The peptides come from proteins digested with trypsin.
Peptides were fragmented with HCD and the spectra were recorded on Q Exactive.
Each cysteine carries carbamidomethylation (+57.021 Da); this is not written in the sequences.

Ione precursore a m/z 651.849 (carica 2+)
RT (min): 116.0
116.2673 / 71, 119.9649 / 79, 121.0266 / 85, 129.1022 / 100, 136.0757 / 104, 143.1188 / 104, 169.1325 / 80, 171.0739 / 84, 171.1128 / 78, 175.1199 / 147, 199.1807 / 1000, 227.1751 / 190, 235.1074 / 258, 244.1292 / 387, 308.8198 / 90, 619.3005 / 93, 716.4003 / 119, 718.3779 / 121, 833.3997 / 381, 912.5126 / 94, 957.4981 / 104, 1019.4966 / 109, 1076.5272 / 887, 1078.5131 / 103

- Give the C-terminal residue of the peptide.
  Arginine, i.e. R.

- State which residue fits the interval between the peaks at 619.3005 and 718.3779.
  The spacing of 99.0774 matches valine (V), whose residue mass is 99.0684.

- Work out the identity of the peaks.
  y1 +R 175.1199, y5 619.3005, y6 +V 718.3779, y7 +D 833.3997, y9 +SV 1019.4966, y10 +G 1076.5272, b2 +LI 227.1751, a2 199.1807, int(IG-CO) 143.1188, int(IG) 171.1128, int(GSV) 244.1292

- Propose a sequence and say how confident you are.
  LIGSVDVEESVR, 0.99